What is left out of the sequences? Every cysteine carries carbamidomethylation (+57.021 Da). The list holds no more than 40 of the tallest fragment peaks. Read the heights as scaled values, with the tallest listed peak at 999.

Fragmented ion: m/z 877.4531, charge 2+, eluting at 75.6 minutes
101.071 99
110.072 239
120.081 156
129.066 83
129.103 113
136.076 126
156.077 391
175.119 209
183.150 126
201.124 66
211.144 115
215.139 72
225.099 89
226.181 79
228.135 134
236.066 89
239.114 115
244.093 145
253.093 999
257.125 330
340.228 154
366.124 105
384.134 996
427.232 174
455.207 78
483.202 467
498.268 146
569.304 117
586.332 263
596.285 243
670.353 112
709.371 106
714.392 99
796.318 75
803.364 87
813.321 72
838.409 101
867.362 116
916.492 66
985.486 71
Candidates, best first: {"DHMVLLEFVTAAGITH": "99%"}
Chemical formula: C79H124N20O23S; Theoretical neutral mass: 1752.8869 Da; Backbone bonds with an ion: 13 of 15; Protein match: Green fluorescent protein (GFP, P42212); Residues: 216-231; Species: Aequorea victoria; Observed mass: 1752.892 Da; Residues whose order the peaks leave open: D1-H2, G13-I14
Interpreted peaks: 253.093 b(2), 384.134 b(3), 483.202 b(4), 156.077 y(1), 257.125 y(2), 596.285 b(5), 110.072 Imm-H, 427.232 y(4), 120.081 Imm-F, 498.268 y(5), 569.304 y(6), 239.114 y(2)-H2O, 670.353 y(7), 709.371 b(6), 366.124 b(3)-H2O, 838.409 b(7), 101.071 int AG-CO, 225.099 a(2), 129.066 int AG, 455.207 a(4), 215.139 int IT, 985.486 b(8), 916.492 y(9), 201.124 int VT

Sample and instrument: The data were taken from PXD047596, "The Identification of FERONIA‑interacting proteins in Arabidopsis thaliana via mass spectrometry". The sample analysed here came from Arabidopsis thaliana. The digest was prepared with trypsin. Peptides were fragmented with HCD and the spectra were recorded on Q Exactive HF-X.